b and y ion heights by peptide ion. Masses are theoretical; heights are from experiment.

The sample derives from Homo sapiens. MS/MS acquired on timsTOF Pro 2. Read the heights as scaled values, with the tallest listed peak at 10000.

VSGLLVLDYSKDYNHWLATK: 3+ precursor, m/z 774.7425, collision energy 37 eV
1275.648:8188 y10
1147.553:3794 y9
1112.076:6895 y19 2+
1068.560:6982 y18 2+
1040.049:6035 y17 2+
1032.526:7500 y8
983.507:6895 y16 2+
960.540:6553 b9
926.965:5947 y15 2+
877.431:10000 y14 2+
820.889:6982 y13 2+
763.375:8794 y12 2+
755.420:6035 y6
638.328:8706 y10 2+
574.280:8535 y9 2+
569.366:6812 b6
432.282:8535 y4
319.198:7241 y3
244.129:9312 b3

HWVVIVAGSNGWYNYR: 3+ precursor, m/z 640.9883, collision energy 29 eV
1187.523:4893 y10
1120.590:3708 b11
1116.486:2903 y9
972.432:4033 y7
862.493:4624 b8
858.389:2312 y6
805.472:4946 b7
734.435:6289 b6
635.366:6826 b5
615.289:5322 y4
532.288:10000 b10 2+
403.240:6934 b7 2+

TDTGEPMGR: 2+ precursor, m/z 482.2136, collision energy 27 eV
747.345:494 y7
646.298:10000 y6
589.276:1648 y5
504.194:4341 b5
460.234:7749 y4

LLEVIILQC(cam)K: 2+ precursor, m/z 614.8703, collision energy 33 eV
1002.565:4929 y8
873.523:4429 y7
774.454:10000 y6
681.455:5571 b6
661.370:6641 y5
548.286:8857 y4
455.286:5073 b4
435.202:5356 y3
356.218:6143 b3
307.143:5859 y2
227.175:5498 b2

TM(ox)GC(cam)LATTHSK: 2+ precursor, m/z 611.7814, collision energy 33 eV
1121.508:6738 y10
989.418:3682 b9
974.472:6807 y9
917.451:3750 y8
757.420:3889 y7
644.336:10000 y6
579.227:5972 b5
573.299:5972 y5
472.251:5693 y4
371.204:3818 y3
306.112:6113 b3

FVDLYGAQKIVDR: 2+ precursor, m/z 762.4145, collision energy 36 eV
1277.685:10000 y11
1234.683:3601 b11
1049.574:5884 y9
894.436:6172 b8
886.510:7314 y8
829.489:4629 y7
766.377:5942 b7
758.452:5259 y6
638.318:6631 b5
630.393:4744 y5
475.255:7544 b4
362.171:6572 b3

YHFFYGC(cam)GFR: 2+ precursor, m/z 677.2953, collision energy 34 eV
1053.461:5171 y8
906.393:10000 y7
759.324:2585 y6
596.261:2683 y5
595.266:1805 b4
448.198:4731 b3
379.209:3611 y3
301.130:7417 b2

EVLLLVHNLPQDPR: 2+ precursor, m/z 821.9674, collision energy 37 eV
1371.763:1262 b12
1188.648:2798 y10
1075.564:1912 y9
1031.625:2286 b9
976.496:3926 y8
918.541:4812 b8
804.498:341 b7
667.439:3721 b6
612.310:4097 y5
568.370:3618 b5
342.202:3071 b3
272.172:10000 y2

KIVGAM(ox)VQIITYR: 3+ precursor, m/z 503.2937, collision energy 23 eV
1167.619:1782 y10
956.560:1183 b9
892.525:1047 y7
843.476:3169 b8
793.457:2354 y6
715.417:1742 b7
665.398:6719 y5
633.847:1796 y11 2+
616.349:4463 b6
552.314:10000 y4
478.784:1727 b9 2+
469.313:3850 b5
446.766:2532 y7 2+
439.230:2598 y3
422.241:2913 b8 2+
358.212:2245 b7 2+
338.182:1442 y2

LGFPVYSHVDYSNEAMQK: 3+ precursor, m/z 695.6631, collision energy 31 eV
1184.525:847 y10
1085.457:6187 y9
986.449:8223 y17 2+
970.430:6948 y8
957.938:2119 y16 2+
884.404:10000 y15 2+
786.343:6270 y13 2+
720.334:9321 y6
704.812:7881 y12 2+
639.811:8477 b11 2+
558.280:9321 b10 2+
415.234:4238 b4

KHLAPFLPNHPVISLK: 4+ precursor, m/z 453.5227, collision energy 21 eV
1018.583:1417 b9
1004.589:1311 y9
907.536:1324 y8
807.488:1537 b7
793.493:2225 y7
694.404:2106 b6
681.401:2742 y12 2+
656.434:4041 y6
632.874:1735 y11 2+
559.381:1841 y5
559.340:2437 y10 2+
547.335:1205 b5
502.798:10000 y9 2+
460.313:1338 y4
454.272:2966 y8 2+
450.282:1562 b4
404.247:2437 b7 2+
397.250:1390 y7 2+
379.245:2502 b3
347.705:2198 b6 2+
328.721:3032 y6 2+
260.197:1655 y2

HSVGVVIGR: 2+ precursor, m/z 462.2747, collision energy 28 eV
786.483:10000 y8
699.451:8853 y7
692.409:3879 b7
600.383:5029 y6
579.325:4590 b6
543.361:3552 y5
480.257:5464 b5
444.293:547 y4
381.188:3662 b4
345.224:4590 y3
324.167:6992 b3
225.098:3279 b2

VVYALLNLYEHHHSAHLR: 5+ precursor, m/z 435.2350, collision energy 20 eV
757.374:9380 y12 2+
720.390:7876 y6
643.810:4561 y10 2+
583.331:5698 y5
562.279:7563 y9 2+
546.329:5542 b5
497.758:10000 y8 2+
433.245:6528 b4